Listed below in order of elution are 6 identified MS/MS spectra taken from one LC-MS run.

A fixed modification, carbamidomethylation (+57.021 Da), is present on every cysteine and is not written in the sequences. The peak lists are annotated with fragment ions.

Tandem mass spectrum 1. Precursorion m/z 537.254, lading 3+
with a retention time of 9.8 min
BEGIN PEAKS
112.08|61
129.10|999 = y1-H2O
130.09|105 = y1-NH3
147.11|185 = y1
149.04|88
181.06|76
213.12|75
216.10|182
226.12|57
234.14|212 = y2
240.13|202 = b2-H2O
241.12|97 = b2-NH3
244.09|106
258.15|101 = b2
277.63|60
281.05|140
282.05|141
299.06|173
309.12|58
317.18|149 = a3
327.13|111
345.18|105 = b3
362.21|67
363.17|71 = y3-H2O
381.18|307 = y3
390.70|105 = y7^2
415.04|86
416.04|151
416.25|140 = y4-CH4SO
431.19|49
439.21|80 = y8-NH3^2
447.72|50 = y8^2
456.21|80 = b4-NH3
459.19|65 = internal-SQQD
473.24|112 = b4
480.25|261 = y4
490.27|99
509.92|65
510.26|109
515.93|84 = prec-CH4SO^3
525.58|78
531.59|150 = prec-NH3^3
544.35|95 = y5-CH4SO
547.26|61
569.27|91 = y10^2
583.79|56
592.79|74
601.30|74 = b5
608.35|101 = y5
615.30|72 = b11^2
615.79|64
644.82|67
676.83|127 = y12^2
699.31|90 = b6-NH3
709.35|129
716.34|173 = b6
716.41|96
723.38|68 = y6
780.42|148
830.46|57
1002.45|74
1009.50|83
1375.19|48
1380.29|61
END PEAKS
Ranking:
* KESQQDNGDKVM[Oxidation]SK | 0.99
Formula: C63H108N20O27S | Theoretical neutral mass: 1608.7413 Da | From protein: Steroidogenic acute regulatory protein, mitochondrial (STAR, P49675)

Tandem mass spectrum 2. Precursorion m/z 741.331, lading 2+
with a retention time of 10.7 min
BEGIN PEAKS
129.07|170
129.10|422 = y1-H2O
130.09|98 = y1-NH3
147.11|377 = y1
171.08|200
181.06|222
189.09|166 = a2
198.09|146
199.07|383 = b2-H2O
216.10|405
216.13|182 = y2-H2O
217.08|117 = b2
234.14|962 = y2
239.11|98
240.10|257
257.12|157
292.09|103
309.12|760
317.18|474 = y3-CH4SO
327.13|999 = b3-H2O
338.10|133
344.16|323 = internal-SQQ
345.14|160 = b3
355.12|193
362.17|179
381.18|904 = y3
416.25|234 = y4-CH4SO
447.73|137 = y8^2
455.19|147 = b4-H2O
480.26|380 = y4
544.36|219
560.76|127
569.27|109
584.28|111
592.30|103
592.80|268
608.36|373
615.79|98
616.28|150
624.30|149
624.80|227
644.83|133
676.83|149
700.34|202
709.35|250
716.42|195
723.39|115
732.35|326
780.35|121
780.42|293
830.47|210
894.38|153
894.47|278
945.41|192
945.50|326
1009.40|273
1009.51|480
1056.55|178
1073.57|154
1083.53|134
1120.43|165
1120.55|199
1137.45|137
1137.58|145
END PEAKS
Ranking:
* ESQQDNGDKVM[Oxidation]SK | 0.99
Formula: C57H96N18O26S | Theoretical neutral mass: 1480.6464 Da | From protein: Steroidogenic acute regulatory protein, mitochondrial (STAR, P49675)

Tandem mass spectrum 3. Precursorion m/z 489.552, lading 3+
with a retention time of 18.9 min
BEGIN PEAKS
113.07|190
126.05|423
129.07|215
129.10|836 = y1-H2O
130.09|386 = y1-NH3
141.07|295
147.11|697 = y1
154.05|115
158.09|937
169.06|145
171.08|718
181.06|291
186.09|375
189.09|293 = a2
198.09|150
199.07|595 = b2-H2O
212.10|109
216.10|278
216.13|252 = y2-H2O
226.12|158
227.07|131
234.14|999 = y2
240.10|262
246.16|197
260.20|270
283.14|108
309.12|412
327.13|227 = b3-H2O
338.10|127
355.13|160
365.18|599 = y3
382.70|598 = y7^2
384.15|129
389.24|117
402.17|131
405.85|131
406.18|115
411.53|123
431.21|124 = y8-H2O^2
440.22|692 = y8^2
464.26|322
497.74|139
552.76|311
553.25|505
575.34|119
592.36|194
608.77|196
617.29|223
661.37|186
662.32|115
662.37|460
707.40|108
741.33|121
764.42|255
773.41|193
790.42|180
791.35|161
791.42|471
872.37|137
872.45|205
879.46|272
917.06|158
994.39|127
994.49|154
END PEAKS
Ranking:
* ESQQDN[Deamidated]GDKVMSK | 0.98
Formula: C57H95N17O26S | Theoretical neutral mass: 1465.6355 Da | From protein: Steroidogenic acute regulatory protein, mitochondrial (STAR, P49675)

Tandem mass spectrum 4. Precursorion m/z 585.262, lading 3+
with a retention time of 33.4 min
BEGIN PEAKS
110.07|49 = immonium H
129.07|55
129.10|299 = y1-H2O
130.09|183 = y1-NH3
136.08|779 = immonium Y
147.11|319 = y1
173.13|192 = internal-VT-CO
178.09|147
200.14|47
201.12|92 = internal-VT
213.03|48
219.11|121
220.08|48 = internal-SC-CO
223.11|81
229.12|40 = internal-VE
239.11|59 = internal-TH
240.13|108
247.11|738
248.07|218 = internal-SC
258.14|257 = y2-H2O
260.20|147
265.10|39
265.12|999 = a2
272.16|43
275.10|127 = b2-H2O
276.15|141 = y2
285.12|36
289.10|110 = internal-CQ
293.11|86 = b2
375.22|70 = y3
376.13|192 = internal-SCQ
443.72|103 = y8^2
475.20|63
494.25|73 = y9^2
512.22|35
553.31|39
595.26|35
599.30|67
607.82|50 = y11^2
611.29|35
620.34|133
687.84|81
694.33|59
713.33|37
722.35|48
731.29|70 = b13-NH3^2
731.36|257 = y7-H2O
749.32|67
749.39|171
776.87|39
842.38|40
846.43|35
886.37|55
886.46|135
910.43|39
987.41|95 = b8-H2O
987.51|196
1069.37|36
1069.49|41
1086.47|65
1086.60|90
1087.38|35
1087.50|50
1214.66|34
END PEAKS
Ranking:
* [Acetyl]-SYSCQVTHEGSTVEK | 0.99
Formula: C72H112N20O29S | Theoretical neutral mass: 1752.7625 Da

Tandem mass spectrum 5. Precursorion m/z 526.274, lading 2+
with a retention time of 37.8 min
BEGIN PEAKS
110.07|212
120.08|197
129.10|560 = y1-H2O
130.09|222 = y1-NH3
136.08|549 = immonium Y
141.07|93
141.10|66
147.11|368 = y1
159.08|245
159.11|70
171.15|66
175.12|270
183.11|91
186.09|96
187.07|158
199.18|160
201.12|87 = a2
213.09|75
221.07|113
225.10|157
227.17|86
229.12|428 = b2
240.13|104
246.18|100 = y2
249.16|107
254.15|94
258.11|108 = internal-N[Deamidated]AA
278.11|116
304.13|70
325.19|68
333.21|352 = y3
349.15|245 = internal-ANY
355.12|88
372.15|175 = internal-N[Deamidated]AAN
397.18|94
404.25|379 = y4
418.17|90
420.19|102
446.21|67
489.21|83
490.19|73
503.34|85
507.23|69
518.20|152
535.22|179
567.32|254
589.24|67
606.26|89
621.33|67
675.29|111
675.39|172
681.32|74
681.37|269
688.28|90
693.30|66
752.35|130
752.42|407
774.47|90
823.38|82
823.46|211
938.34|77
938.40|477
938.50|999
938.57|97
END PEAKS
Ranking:
* IN[Deamidated]AANYASVK | 0.99
Formula: C46H74N12O16 | Theoretical neutral mass: 1050.5346 Da | From protein: Putative protein-lysine deacylase ABHD14B (ABHD14B, Q96IU4)

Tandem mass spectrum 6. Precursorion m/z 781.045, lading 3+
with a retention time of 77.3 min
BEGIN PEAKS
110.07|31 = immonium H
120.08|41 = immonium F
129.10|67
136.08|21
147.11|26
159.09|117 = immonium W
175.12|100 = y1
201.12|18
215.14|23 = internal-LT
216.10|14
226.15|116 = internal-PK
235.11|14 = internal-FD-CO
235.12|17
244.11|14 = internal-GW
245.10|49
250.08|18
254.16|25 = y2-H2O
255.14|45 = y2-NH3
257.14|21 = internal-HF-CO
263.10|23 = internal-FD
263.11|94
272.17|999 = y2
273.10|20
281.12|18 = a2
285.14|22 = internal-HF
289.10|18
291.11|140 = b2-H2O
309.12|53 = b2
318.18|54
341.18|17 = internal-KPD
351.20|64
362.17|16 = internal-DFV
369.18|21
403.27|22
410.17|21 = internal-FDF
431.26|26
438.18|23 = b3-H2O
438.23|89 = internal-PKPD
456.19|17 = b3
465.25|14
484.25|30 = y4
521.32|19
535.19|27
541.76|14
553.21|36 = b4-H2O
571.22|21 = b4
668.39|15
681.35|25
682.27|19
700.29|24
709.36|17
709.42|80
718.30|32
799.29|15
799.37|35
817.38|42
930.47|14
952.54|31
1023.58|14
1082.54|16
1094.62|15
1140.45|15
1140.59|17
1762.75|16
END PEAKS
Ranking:
* [Acetyl]-EHFDFVLTSEAAGWPKPDPR | 0.90
Formula: C108H153N27O32 | Theoretical neutral mass: 2340.1175 Da | From protein: Haloacid dehalogenase-like hydrolase domain-containing protein 3 (HDHD3, Q9BSH5)

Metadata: The analysed material came from Homo sapiens. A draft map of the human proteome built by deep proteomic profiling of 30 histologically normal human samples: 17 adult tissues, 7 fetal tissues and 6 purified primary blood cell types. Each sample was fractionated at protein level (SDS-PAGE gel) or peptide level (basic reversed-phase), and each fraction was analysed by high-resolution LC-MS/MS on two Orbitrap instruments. Sample conditions: clinical group: histologically normal; time: adult; material: adrenal gland; extract: SDS-PAGE gel protein fractionation; method: gel fractionation, LTQ Orbitrap Elite; fraction: 19. Digestion protease: trypsin. Spectra were acquired by HCD fragmentation.